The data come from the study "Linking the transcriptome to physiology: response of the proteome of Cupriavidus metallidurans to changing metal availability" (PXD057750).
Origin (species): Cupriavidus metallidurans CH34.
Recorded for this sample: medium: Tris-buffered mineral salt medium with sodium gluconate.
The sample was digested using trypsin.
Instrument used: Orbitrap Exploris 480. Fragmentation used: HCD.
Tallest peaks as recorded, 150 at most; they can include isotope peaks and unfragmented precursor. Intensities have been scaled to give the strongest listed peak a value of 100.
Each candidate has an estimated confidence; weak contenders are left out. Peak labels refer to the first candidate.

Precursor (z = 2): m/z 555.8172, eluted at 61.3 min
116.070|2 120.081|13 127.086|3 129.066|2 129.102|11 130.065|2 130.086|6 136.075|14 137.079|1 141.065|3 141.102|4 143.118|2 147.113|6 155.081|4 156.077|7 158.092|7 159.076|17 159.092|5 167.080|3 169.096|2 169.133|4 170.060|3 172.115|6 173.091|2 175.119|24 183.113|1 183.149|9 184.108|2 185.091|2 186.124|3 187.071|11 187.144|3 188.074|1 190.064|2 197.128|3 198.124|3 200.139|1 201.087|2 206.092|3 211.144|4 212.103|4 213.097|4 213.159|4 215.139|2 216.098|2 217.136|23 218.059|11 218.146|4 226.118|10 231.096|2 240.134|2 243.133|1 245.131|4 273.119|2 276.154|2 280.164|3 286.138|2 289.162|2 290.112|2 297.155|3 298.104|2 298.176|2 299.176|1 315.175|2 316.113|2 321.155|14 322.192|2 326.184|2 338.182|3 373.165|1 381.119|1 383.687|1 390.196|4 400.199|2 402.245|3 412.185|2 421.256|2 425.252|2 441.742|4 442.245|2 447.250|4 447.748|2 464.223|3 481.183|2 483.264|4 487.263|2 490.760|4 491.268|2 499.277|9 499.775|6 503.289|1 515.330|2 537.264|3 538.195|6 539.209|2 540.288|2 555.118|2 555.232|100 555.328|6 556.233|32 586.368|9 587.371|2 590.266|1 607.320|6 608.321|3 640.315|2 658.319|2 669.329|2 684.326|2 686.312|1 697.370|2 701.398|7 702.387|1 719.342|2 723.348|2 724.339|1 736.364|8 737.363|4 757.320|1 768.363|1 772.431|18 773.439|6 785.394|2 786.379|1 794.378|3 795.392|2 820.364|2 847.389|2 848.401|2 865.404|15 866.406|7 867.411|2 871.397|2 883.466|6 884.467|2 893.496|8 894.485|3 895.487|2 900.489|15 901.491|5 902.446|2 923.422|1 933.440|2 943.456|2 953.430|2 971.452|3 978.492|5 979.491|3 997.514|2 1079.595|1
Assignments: y1+ at 175.119; y2+ at 289.162; y3+ at 402.245; y4+ at 515.330; y5+ at 586.368; y6+ at 701.398; y7+ at 772.431; y8+ at 900.489; y9++ at 499.277; b2+ at 211.144; y1-NH3+ at 158.092; y8-NH3+ at 883.466; y8-H2O++ at 441.742; y9-NH3++ at 490.760; a2+ at 183.149; int. PQA at 297.155; int. PQAD at 412.185; y8-H2O++ M+1 at 442.245; y9++ M+1 at 499.775; y5+ M+1 at 587.371; y7+ M+1 at 773.439; y8-NH3+ M+1 at 884.467; y8+ M+1 at 901.491
ID: LPQADALINR
Confidence: 99%
Elemental formula: C48H83N15O15
Calculated mass: 1109.6193 Da
Matched intensity: 21%
Cleavages seen: 9 of 9
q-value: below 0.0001
Protein match: Dihydroorotate dehydrogenase (quinone) (pyrD, Q1LP27)
Residues: 106-115
Probable co-eluting peptide: MLEEGEVFR/2 at m/z 555.27, with b2+ at 245.131; y3+ at 421.256; y5+ at 607.320; y6+ at 736.364; y7+ at 865.404; y8+ at 978.492